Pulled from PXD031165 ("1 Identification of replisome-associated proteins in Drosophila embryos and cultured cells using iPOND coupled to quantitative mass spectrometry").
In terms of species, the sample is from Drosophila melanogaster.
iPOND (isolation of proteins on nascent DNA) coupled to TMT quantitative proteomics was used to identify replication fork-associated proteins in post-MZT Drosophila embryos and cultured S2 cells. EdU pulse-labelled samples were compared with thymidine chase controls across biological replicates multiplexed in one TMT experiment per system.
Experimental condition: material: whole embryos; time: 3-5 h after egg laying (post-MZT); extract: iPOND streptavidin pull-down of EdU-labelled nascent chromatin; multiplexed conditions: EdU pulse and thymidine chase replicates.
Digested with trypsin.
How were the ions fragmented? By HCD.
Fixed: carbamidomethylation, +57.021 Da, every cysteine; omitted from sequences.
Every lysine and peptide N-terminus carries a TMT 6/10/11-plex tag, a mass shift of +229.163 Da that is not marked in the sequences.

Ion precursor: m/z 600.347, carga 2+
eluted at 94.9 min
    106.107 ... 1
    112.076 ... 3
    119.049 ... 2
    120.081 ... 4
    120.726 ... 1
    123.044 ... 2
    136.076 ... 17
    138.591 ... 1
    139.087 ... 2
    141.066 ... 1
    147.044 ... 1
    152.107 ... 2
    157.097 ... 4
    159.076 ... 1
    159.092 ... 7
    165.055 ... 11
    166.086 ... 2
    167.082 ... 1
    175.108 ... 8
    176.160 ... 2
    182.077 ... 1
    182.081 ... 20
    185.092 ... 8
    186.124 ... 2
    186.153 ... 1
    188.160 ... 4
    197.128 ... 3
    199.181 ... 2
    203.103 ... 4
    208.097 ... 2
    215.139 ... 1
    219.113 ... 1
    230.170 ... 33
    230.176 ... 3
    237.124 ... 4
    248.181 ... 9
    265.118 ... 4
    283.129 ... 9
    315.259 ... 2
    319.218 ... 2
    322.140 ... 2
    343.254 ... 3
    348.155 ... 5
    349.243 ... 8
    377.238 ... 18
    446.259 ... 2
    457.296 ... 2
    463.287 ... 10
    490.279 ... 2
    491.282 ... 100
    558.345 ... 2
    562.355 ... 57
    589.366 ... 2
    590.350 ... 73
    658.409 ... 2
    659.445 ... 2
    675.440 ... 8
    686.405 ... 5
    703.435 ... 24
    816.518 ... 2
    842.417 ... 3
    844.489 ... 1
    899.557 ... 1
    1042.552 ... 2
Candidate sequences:
1. FNVLLTTY | secure, 99%
Formula: C55[13C]4H91N10[15N]O15 | Intensity explained: 79% | Cleavages seen: 7 of 7 | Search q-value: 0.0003 | Species: Drosophila melanogaster | Measured neutral mass: 1198.679 Da | Residues whose order the peaks leave open: none
Annotation: 491.28 -> b2+, 590.35 -> b3+, 562.36 -> a3+, 230.17 -> tag ion, 703.44 -> b4+, 182.08 -> y1+, 377.24 -> b1+, 136.08 -> immonium Y, 463.29 -> a2+, 283.13 -> y2+, 175.11 -> int(TT-CO), 349.24 -> a1+, 675.44 -> a4+, 185.09 -> int(TT-H2O), 686.41 -> b4-NH3+, 120.08 -> immonium F, 265.12 -> y2-H2O+, 203.10 -> int(TT), 197.13 -> int(LT-H2O), 816.52 -> b5+, 899.56 -> b6-H2O+, 215.14 -> int(LT)